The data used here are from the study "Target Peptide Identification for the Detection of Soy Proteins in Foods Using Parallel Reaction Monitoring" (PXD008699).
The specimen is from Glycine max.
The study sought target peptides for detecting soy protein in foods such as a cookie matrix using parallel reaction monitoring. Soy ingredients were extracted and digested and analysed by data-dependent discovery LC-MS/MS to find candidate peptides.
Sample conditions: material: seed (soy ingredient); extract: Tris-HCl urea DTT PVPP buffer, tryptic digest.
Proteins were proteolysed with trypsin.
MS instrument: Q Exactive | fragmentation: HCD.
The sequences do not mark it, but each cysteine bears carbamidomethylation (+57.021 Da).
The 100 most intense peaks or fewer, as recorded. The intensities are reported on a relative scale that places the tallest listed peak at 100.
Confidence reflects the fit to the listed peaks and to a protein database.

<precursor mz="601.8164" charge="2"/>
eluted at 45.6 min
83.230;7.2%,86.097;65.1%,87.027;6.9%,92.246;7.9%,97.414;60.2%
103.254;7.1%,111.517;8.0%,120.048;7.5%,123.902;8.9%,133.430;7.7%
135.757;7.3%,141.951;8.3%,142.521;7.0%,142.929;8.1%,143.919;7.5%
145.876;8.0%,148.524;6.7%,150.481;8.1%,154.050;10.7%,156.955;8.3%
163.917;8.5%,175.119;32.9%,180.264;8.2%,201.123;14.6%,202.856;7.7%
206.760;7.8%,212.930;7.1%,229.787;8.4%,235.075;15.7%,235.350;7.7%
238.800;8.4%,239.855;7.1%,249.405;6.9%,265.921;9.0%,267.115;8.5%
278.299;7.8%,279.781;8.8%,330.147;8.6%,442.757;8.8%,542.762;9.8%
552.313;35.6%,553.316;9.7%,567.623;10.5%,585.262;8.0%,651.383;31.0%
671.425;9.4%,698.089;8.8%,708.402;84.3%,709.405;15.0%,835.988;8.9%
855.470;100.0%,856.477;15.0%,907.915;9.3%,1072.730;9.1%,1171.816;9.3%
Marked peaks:
175.119,y1
552.313,y4
651.383,y5
708.402,y6
855.470,y7
201.123,b2
330.147,b3-H2O
235.075,int(SM(ox))
86.097,immonium L/I
553.316,y4 iso1
709.405,y6 iso1
856.477,y7 iso1
Sequences that fit: {"LSM(ox)FGVTYLR": "high, 99%"}
Modifications: oxidation on M3 | Elemental formula: C55H87N13O15S | Mass error: +1.4 ppm | Share of listed intensity explained: 51% | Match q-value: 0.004 | Observed mass: 1201.618 Da